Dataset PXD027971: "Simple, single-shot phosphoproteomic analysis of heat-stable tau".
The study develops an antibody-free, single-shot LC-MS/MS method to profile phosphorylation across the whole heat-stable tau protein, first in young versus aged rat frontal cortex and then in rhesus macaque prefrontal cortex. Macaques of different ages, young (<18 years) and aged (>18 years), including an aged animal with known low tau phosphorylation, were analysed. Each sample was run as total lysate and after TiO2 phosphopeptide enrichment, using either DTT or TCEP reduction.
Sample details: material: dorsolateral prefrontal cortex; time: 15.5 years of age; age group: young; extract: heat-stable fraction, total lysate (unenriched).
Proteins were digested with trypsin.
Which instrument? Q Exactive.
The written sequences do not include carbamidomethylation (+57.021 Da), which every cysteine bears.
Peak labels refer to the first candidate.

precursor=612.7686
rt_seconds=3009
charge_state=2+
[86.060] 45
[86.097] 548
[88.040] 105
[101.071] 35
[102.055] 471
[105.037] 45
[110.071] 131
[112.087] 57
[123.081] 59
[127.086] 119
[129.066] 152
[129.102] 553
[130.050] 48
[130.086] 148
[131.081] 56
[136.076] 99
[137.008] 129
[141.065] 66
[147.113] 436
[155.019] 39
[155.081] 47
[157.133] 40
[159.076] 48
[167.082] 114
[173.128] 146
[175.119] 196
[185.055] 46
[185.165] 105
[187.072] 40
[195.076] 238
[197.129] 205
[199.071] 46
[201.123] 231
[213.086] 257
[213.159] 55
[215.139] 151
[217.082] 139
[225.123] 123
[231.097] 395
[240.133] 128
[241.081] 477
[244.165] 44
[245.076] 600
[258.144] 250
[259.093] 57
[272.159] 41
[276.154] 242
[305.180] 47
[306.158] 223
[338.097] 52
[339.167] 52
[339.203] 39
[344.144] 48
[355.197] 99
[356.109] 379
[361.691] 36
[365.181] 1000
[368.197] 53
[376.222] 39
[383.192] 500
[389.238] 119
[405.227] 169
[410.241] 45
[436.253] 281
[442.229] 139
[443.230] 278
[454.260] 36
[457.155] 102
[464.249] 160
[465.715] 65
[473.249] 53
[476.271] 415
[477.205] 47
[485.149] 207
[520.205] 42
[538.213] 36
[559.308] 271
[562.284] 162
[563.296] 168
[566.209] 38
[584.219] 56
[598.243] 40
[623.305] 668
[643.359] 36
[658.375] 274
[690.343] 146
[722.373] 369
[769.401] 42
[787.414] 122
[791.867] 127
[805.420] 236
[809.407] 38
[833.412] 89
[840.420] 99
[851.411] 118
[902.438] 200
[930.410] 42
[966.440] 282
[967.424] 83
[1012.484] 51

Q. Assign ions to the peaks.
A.
y1: 147.113
y2: 276.154
y3: 389.238
y4: 476.271
y5: 623.305
y6: 722.373
y6++: 361.691
y7: 851.411
y8: 966.440
b2: 259.093
y1-H2O: 129.102
y1-NH3: 130.086
y2-H2O: 258.144
y5-CH4SO: 559.308
y6-CH4SO: 658.375
y7-CH4SO: 787.414
y7-H2O: 833.412
y8-CH4SO: 902.438
b2-H2O: 241.081
b3-H2O: 356.109
b4-H2O: 485.149
b5-H2O: 584.219
a1: 102.055
a2: 231.097
DEV internal: 344.144
imm(L/I): 86.097
imm(D): 88.040

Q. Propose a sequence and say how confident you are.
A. EEDEVM(ox)SLEK, probability 0.99

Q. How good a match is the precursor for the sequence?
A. The mass error is -0.1 ppm, as the calculated m/z is 612.7687.

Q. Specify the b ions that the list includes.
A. b2.